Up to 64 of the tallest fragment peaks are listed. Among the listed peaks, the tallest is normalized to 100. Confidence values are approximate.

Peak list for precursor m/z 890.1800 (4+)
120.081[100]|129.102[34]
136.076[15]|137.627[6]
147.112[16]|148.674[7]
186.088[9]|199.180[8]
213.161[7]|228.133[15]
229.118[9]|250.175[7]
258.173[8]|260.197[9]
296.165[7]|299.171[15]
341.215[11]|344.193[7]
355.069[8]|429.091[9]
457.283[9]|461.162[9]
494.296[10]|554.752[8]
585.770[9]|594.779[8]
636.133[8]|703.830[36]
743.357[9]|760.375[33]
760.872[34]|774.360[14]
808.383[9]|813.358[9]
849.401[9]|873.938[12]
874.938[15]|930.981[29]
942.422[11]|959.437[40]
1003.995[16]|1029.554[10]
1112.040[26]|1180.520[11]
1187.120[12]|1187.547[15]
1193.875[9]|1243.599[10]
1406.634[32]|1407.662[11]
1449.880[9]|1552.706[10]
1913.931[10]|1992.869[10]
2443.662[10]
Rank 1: KLDTNSDGQLDFSEFLNLIGGLAMAC[Carbamidomethyl]HDSFLK selected as M+1
Confidence: very likely, 85%
Other possibilities: KLDTNSDGQLDFSEFLN[Deamidated]LIGGLAMAC[Carbamidomethyl]HDSFLK - long shot, 5%
Deamidation and a 13C precursor both add about 1 Da.
Modified residues: carbamidomethylation on C26
Formula: C156H242N40O51S2
Share of listed intensity explained: 65%
From protein: Protein S100-A11 (S100A11, P31949)
Order taken from the database: K1-D7, G8-Q9, L10-D11, S13-E14, N17-L18, G20-A23, M24-D28, S29-F30
Peak assignments under the best match: immonium F (120.081) | b9 (959.437) | y13++ (703.830) | y14++ 13C (760.872) | y1-H2O (129.102) | y14++ (760.375) | y13 (1406.634) | y20++ (1112.040) | y18++ (1003.995) | y1 (147.112) | internal LN (228.133) | internal GQL (299.171) | b11 (1187.547) | b7 (774.360) | y16++ (873.938) | b9-NH3 (942.422) | internal LNL (341.215) | y4 (494.296) | internal LD (229.118) | b15++ (849.401) | b8-H2O (813.358) | internal GQ (186.088) | b11-NH3++ (585.770) | y2 (260.197) | y9++ (554.752) | y5-H2O++ (296.165)

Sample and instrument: This sample is of Homo sapiens origin. FFPE tissue protein extraction, FASP digestion, Super-SILAC heavy standard spike-in, SAX fractionation into 6 fractions, LC-MS/MS on a Q Exactive. Sample details: material: prostate tissue, FFPE radical prostatectomy; method: Super-SILAC spike-in standard, Q Exactive; extract: whole cell protein extract, FASP digest, SAX fractionation. The digest was prepared with trypsin. Precursors were fragmented using HCD.